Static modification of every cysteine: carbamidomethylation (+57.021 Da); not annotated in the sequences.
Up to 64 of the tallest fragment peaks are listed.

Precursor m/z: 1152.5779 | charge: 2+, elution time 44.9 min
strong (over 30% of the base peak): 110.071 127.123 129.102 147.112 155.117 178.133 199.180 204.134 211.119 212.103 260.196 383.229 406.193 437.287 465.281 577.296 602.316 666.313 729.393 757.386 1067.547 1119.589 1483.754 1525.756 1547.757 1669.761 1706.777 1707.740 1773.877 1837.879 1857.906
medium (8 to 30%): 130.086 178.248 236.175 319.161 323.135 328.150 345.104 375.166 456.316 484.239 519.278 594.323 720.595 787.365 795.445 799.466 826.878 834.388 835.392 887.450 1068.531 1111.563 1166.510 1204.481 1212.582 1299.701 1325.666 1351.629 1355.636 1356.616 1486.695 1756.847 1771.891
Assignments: y1 +K = 147.112; y2 +G = 204.134; y3 +D = 319.161; y4 +S = 406.193; y5 +L = 519.278; y6 +M(+15.99) = 666.313; y13 = 1351.629; y15 +PV = 1547.757; b1 +(+26.02)-K = 155.117; b3 +VE = 383.229; b5 +PN = 594.323; b6 +Y = 757.386; b10^2 = 577.296; b12 +TA = 1325.666; b14 +AE = 1525.756; y1-H2O = 129.102; y1-NH3 = 130.086; y6-CH4SO = 602.316; y15-CH4SO = 1483.754; b2-H2O = 236.175; a1 = 127.123; a6 = 729.393; internal PNY = 375.166
Shortlist:
1. (+26.02)-KVEPNYPVEATAAEIM(+15.99)LSDGK (confidence 0.40)
Observed mass: 2303.141 Da

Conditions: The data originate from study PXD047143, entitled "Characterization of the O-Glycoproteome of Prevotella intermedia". Organism: Prevotella intermedia ATCC 25611 = DSM 20706. The sample: strain: ATCC 25611. Digestion protease: trypsin. Analysis was carried out on Orbitrap Fusion Lumos.